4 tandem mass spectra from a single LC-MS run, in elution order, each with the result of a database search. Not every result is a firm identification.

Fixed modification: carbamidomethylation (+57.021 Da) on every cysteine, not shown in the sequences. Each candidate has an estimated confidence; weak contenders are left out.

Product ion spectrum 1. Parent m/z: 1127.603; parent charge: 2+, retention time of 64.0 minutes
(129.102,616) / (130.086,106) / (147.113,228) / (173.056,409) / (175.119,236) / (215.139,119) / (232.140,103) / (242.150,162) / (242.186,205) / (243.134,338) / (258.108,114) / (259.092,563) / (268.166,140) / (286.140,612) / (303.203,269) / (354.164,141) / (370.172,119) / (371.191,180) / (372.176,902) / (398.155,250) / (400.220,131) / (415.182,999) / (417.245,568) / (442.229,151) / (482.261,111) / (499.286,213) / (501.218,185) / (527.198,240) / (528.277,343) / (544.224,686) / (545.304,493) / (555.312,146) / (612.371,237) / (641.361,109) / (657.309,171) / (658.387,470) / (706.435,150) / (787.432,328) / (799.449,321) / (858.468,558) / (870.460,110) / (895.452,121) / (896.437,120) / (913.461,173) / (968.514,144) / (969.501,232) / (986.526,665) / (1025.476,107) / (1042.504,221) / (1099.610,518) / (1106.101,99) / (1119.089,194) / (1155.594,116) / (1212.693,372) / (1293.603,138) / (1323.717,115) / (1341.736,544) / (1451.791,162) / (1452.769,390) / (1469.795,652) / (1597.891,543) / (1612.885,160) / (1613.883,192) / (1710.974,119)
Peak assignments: 129.102 y1-H2O, 130.086 y1-NH3, 147.113 y1, 173.056 b1, 215.139 internal-IE-CO, 242.150 internal-IQ, 242.186 internal-LK, 243.134 internal-IE, 258.108 internal-QE, 259.092 internal-EE, 286.140 b2, 303.203 y3, 354.164 internal-IEE-H2O, 371.191 internal-QEL, 372.176 internal-IEE, 400.220 y4-NH3, 415.182 b3, 417.245 y4, 442.229 internal-IQAE, 499.286 internal-ELKQ, 528.277 y5-NH3, 544.224 b4, 545.304 y5, 641.361 y6-NH3, 657.309 b5, 658.387 y6, 787.432 y7, 799.449 y14 2+, 858.468 y8, 895.452 b7-H2O, 896.437 b7-NH3, 913.461 b7, 968.514 y9-H2O, 969.501 y9-NH3, 986.526 y9, 1025.476 b8-NH3, 1042.504 b8, 1099.610 y10, 1119.089 parent-NH3 2+, 1155.594 b9, 1212.693 y11, 1323.717 y12-H2O, 1341.736 y12, 1451.791 y13-H2O, 1452.769 y13-NH3, 1469.795 y13, 1597.891 y14, 1710.974 y15
Interpretation: [Carbamyl]-EIEELKQELIQAEIQNGVK [99%]
Calculated mass: 2253.1852 Da

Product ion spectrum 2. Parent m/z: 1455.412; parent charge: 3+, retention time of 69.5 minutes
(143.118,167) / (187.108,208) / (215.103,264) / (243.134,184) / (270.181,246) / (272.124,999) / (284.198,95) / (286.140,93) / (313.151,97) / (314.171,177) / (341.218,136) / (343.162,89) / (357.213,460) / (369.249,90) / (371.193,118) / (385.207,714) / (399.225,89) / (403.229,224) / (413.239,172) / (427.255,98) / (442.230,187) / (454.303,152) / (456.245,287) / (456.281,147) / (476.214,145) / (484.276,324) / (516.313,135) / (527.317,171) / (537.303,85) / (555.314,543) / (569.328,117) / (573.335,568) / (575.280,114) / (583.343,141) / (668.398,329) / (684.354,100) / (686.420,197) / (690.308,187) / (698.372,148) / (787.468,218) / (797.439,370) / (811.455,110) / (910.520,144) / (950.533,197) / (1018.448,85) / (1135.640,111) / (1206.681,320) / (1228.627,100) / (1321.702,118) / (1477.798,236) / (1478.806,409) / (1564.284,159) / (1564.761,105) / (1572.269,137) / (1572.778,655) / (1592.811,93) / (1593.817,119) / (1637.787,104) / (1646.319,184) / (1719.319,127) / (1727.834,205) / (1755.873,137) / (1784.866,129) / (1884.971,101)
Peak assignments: 187.108 a2, 215.103 b2, 243.134 internal-LE, 270.181 internal-VGI, 272.124 b3, 284.198 internal-IVA, 286.140 internal-VDA, 314.171 internal-ALE, 341.218 internal-GIVA, 343.162 internal-VDQ, 357.213 a4, 369.249 internal-VGIV, 385.207 b4, 403.229 y4, 413.239 internal-VALE, 427.255 internal-ALEI, 442.230 internal-QAEL, 456.281 a5, 484.276 b5, 516.313 y5, 527.317 a6, 537.303 b6-H2O, 555.314 b6, 573.335 y6, 668.398 b7, 686.420 y7, 787.468 y8, 797.439 b8, 910.520 b9, 950.533 y9, 1135.640 y11, 1206.681 y12, 1321.702 y13, 1477.798 y15, 1478.806 y15 iso1, 1572.778 y29 2+, 1637.787 y30-NH3 2+, 1719.319 y31-NH3 2+, 1727.834 y31 2+
Interpretation: DVGIVALEIYFPSQ[Deamidated]YVDQAELEKYDGVDAGKYTIGLGQAK [40%]; or DVGIVALEIYFPSQYVDQ[Deamidated]AELEKYDGVDAGKYTIGLGQAK [40%]; or DVGIVALEIYFPSQYVDQAELEKYDGVDAGKYTIGLGQAK via the M+1 peak [10%]

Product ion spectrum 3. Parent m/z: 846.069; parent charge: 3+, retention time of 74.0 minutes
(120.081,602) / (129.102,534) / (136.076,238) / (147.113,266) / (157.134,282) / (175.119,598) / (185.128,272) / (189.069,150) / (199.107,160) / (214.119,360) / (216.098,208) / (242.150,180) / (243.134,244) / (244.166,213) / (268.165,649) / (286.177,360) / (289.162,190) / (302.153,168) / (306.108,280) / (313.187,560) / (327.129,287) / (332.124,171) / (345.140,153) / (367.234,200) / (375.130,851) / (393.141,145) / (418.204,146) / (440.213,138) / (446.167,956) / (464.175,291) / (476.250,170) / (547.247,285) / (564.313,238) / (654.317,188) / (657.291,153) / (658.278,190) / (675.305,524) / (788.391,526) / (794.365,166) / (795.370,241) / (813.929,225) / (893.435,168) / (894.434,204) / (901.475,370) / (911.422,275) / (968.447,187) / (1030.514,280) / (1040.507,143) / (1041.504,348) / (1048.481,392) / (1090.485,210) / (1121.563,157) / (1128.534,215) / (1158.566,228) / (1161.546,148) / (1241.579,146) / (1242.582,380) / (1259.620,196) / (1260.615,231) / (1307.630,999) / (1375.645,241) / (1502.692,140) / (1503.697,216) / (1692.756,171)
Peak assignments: 120.081 immonium F, 175.119 y1, 289.162 y2, 306.108 b2, 327.129 internal-ESQ-H2O, 345.140 internal-ESQ, 375.130 b3-H2O, 393.141 b3, 418.204 y3, 446.167 b4-H2O, 464.175 b4, 547.247 y4, 657.291 y5-H2O, 658.278 y5-NH3, 675.305 y5, 788.391 y6, 901.475 y7, 1030.514 y8, 1158.566 y9, 1259.620 y10, 1260.615 y10 iso1
Interpretation: [Carbamyl]-DFSALESQLQDTQELLQEENR [99%]
Calculated mass: 2535.1725 Da

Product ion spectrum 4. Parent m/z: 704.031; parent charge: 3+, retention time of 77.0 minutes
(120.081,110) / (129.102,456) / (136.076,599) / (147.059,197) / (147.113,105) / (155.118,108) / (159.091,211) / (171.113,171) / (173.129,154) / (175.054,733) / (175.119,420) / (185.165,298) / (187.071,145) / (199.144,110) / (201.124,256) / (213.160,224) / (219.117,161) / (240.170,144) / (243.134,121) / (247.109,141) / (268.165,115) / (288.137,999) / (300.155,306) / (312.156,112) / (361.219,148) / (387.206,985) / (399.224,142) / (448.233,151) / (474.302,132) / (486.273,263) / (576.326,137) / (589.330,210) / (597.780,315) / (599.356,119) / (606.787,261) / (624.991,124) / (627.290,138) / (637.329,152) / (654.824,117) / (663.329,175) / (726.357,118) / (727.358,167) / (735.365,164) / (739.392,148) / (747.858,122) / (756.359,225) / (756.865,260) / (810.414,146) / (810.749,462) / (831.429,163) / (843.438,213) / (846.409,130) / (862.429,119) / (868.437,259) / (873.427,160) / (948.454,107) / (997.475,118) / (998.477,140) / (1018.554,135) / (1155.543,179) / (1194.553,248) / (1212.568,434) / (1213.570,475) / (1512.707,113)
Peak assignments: 136.076 immonium Y, 147.059 a1, 171.113 internal-LG, 175.054 b1, 175.119 y1, 185.165 internal-IV-CO, 187.071 internal-GE, 199.144 internal-VV, 213.160 internal-IV, 243.134 internal-EI, 288.137 b2, 300.155 internal-LGE, 387.206 b3, 399.224 internal-VLGE, 448.233 y3, 486.273 b4, 576.326 y4, 597.780 y10-H2O 2+, 599.356 b5, 606.787 y10 2+, 663.329 y11 2+, 739.392 y5, 756.359 y13 2+, 756.865 y13 2+ iso1, 862.429 y15 2+, 868.437 y6, 997.475 y7, 998.477 y7 iso1, 1155.543 y9, 1194.553 y10-H2O, 1212.568 y10, 1213.570 y10 iso1
Interpretation: [Carbamyl]-MIVVLGEIGGTEEYKICR [99%]
Calculated mass: 2109.0598 Da

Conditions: The biological material was derived from Homo sapiens. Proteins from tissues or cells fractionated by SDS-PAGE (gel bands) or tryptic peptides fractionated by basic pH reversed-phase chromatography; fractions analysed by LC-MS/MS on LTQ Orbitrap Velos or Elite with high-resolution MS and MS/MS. Proteolysis: trypsin. Peptide fragmentation: HCD.